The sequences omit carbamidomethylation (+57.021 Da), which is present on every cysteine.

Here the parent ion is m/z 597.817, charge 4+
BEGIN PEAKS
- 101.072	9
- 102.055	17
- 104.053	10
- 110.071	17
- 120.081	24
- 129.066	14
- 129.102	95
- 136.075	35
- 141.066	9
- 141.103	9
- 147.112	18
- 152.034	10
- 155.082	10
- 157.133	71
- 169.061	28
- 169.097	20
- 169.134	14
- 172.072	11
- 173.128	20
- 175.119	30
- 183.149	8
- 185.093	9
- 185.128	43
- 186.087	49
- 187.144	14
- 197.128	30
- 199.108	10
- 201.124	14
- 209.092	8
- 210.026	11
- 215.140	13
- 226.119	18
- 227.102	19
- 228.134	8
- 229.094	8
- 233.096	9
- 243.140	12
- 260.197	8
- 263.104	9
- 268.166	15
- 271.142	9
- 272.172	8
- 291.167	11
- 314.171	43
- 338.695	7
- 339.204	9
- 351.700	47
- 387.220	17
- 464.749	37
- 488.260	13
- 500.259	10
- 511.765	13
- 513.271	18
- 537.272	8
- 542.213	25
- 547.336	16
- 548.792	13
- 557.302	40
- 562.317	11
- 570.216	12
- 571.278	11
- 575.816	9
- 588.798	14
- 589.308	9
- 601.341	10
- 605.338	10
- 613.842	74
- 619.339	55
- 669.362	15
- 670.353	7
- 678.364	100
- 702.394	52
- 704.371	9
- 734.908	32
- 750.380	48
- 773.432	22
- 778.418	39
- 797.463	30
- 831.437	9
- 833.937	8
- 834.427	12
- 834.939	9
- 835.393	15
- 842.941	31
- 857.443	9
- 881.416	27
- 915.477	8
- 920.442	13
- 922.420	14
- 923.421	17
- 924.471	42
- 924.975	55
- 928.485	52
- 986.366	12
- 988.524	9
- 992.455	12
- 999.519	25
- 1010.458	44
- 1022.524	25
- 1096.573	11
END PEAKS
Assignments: 175.119 y1, 488.260 y4, 601.341 y5, 797.463 y7, 557.302 y9++, 613.842 y10++, 678.364 y11++, 734.908 y12++, 778.418 y13++, 842.941 y14++, 924.471 y15++, 988.524 y16++, 186.087 b2, 704.371 b6, 920.442 b8, 1096.573 y9-NH3, 548.792 y9-NH3++, 605.338 y10-NH3++, 669.362 y11-H2O++, 833.937 y14-H2O++, 834.427 y14-NH3++, 915.477 y15-H2O++, 169.061 b2-NH3, 101.072 Q immonium, 102.055 E immonium, 136.075 Y immonium, 924.975 y15++ 13C
Peptide call: GQLNKYESLELCRPVIQQGR (99%)
Mods: only the fixed ones
Formula: C102H170N32O32S
Monoisotopic mass: 2387.2380 Da
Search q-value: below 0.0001
Source protein: Clathrin heavy chain linker core motif domain-containing protein (DPMN_010658, A0A9D4N2N6)
Protein positions: 434-453
Precursor neutral mass: 2387.239 Da

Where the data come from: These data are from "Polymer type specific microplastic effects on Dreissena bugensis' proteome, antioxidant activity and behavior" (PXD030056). Sample from Dreissena rostriformis bugensis. Conditions of this sample: material: digestive gland. Protease: trypsin. Spectrometer: Q Exactive HF-X.